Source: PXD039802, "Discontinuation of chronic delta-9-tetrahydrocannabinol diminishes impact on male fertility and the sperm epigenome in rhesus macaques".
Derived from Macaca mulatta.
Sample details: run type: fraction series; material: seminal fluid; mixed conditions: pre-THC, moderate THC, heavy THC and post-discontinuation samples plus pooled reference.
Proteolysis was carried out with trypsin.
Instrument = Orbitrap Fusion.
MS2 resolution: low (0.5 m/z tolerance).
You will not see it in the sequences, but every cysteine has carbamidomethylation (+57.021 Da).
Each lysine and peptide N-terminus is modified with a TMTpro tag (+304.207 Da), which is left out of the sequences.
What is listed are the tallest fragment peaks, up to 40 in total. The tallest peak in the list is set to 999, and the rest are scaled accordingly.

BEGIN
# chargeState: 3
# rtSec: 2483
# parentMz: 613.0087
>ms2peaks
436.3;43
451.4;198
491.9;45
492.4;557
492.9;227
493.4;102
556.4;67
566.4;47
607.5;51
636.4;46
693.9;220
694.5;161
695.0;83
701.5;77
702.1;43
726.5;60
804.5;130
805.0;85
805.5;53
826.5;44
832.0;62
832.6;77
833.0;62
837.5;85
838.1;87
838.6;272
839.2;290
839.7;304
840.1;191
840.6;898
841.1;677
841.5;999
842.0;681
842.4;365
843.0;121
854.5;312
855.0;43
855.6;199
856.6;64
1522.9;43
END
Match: MKDQCDK
Certainty: 0.99
Monoisotopic mass: 1836.0055 Da | Precursor error: -0.7 ppm | Cleavages seen: 5 of 6 | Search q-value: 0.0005 | Protein: Clusterin (CLU, A0A5F7ZJ02) | Protein's organism: Macaca mulatta | Measured neutral mass: 1836.004 Da
Peak annotations:
ion	m/z
a2	840.6
b3^2	492.4
y4	854.5
b6^2	693.9
y1	451.4
y4-17	837.5
y6^2	701.5
b4^2	556.4
y3	726.5
y2	566.4
b5^2	636.4
b1	436.3